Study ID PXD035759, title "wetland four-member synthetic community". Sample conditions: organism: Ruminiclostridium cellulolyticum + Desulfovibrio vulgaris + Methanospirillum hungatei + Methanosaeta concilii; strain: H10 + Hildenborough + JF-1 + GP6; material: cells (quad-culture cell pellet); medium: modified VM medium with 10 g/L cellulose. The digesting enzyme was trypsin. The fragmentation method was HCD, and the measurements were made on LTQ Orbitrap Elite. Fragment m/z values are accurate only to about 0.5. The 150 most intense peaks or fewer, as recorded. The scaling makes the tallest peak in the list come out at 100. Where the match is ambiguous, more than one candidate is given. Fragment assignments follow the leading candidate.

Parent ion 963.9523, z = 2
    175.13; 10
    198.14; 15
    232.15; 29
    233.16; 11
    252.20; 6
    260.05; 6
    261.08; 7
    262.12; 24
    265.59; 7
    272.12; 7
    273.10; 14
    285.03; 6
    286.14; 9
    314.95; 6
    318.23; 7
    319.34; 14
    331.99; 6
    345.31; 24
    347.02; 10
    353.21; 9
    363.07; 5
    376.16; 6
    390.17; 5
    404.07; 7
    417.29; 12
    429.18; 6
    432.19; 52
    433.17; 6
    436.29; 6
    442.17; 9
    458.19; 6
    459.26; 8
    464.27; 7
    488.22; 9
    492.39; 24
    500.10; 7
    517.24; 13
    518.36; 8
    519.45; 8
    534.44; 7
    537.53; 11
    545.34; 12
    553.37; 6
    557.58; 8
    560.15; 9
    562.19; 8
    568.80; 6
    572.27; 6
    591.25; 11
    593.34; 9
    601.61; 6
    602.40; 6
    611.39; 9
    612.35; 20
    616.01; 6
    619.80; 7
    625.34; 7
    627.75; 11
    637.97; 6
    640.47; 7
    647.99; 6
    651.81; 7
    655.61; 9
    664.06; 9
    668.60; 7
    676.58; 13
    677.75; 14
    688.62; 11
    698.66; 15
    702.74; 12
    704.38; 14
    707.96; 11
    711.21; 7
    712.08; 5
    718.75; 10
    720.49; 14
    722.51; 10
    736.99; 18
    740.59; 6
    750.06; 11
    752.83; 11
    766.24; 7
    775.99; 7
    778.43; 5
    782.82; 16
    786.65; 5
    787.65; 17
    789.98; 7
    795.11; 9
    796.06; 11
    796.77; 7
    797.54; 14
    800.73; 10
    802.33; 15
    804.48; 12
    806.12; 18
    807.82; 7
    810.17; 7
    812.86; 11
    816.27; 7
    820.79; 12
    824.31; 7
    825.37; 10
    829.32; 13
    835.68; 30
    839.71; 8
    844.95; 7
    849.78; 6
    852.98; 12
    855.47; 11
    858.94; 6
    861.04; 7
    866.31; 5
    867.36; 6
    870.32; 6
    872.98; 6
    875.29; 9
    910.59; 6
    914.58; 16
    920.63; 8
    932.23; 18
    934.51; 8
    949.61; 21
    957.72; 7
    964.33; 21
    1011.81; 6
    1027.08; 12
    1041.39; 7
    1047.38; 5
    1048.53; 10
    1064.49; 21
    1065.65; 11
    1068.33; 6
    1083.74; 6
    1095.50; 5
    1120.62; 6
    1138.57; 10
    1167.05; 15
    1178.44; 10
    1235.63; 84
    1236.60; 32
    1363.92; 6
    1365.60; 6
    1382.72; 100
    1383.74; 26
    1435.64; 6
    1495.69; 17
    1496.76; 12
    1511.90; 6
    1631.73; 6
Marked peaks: 175.13: y1 +R, 232.15: y2 +G, 345.31: y3 +I, 492.39: y4 +F, 591.25: y5 +V, 720.49: y6 +E, 835.68: y7 +D, 949.61: y8 +N, 1064.49: y9 +D, 1178.44: y10 +N, 1235.63: y11 +G, 1382.72: y12 +F, 1495.69: y13 +I, 432.19: b4, 545.34: b5 +I, 1435.64: b13, 1365.60: y12-NH3, 517.24: a5, 433.17: b4 isotope, 1065.65: y9 isotope, 1236.60: y11 isotope, 1383.74: y12 isotope, 1496.76: y13 isotope
Interpretation: LGNM[Oxidation]IFGNDNDEVFIGR (prob. 99%)
Modified residues: oxidation on M4 | Molecular formula: C83H127N23O28S | Mass error: -2.1 ppm | Share of listed intensity explained: 33% | Cleavages seen: 13 of 16 | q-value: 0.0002 | Protein match: ATP-dependent zinc metalloprotease FtsH (ftsH, B8I4B9) | Protein's organism: Ruminiclostridium cellulolyticum | Precursor neutral mass: 1925.890 Da | Order taken from the database: L1-M4